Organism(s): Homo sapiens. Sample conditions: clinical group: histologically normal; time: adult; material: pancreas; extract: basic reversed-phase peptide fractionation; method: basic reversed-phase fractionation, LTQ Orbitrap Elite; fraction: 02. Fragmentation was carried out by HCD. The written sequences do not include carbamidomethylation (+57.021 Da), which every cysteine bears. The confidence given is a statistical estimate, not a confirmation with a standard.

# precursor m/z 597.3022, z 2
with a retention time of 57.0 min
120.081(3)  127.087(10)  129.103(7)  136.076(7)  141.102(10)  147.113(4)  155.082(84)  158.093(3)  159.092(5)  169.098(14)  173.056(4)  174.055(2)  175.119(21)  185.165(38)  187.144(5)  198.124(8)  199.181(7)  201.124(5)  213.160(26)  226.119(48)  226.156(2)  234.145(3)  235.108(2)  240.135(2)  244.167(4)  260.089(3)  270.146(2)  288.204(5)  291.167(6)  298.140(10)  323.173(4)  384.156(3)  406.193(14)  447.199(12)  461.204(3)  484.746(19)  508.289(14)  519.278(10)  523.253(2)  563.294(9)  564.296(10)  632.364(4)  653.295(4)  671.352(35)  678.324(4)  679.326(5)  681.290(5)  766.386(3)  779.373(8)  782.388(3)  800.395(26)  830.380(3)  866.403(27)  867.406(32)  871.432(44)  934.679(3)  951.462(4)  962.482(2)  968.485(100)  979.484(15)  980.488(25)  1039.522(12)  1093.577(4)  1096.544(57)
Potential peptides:
1) PGAPAEYGYIR | 99%
Modifications: none
Elemental formula: C55H80N14O16
Calculated mass: 1192.5877 Da
Precursor error: +1.8 ppm
Source protein: Plakophilin-2 (PKP2, Q99959)
Fragment assignments: 175.12 y1; 288.20 y2; 508.29 y4; 671.35 y5; 800.40 y6; 871.43 y7; 968.49 y8; 484.75 y8++; 1039.52 y9; 1096.54 y10; 155.08 b2; 226.12 b3; 323.17 b4; 523.25 b6; 158.09 y1-NH3; 782.39 y6-H2O; 951.46 y8-NH3; 127.09 a2; 198.12 a3; 141.10 internal AP-CO; 169.10 internal AP; 240.14 internal APA; 298.14 internal PAE; 384.16 internal YGY; 461.20 internal PAEY; 681.29 internal PAEYGY; 136.08 Y immonium